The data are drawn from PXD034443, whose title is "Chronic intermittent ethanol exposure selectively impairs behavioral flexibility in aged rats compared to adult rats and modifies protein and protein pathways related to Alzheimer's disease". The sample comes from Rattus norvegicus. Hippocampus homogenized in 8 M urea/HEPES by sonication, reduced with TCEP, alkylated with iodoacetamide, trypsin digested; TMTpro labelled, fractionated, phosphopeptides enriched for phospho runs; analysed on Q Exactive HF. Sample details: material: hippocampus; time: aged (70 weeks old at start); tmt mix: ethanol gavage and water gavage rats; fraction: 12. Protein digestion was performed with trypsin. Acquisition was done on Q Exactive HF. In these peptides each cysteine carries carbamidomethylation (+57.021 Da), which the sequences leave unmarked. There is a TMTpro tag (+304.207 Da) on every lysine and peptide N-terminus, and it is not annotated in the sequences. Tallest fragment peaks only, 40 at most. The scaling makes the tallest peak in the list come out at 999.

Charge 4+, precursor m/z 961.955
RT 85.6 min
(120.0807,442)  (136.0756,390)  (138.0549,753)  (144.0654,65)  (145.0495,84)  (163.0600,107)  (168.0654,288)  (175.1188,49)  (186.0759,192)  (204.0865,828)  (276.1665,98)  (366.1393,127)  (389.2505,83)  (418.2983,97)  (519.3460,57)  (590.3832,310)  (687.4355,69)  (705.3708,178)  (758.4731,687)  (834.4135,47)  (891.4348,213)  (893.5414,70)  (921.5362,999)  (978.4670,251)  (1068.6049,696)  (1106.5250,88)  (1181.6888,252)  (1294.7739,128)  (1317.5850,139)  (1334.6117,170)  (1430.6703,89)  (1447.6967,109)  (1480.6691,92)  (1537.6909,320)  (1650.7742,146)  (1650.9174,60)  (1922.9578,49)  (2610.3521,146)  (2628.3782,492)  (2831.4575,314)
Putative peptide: ITAPAYFILGGN[Glycan:HexNAc2Hex5]QSGEGCVITR
Reliability: good
Explained intensity: 90%
Backbone bonds with an ion: 17 of 21
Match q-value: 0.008
Protein match: Acid ceramidase (Asah1, Q6P7S1)
Location: 274-295
Measured neutral mass: 3843.791 Da
Order taken from the database: G10-N12, G17-V19
Identified fragments:
m/z 120.0807: imm F
m/z 136.0756: imm Y
m/z 138.0549: oxonium HexNAc fragment
m/z 144.0654: oxonium HexNAc fragment
m/z 168.0654: oxonium HexNAc-2H2O
m/z 175.1188: y1
m/z 186.0759: oxonium HexNAc-H2O
m/z 204.0865: oxonium HexNAc
m/z 276.1665: y2
m/z 366.1393: oxonium HexHexNAc
m/z 389.2505: y3
m/z 418.2983: b1
m/z 519.3460: b2
m/z 590.3832: b3
m/z 687.4355: b4
m/z 705.3708: y6
m/z 758.4731: b5
m/z 834.4135: y7
m/z 891.4348: y8
m/z 893.5414: a6
m/z 921.5362: b6
m/z 978.4670: y9
m/z 1068.6049: b7
m/z 1106.5250: y10
m/z 1181.6888: b8
m/z 1294.7739: b9
m/z 1317.5850: y13-NH3
m/z 1334.6117: y13
m/z 1430.6703: y14-NH3
m/z 1447.6967: y14
m/z 1650.9174: b13
m/z 2628.3782: Y0
m/z 2831.4575: Y1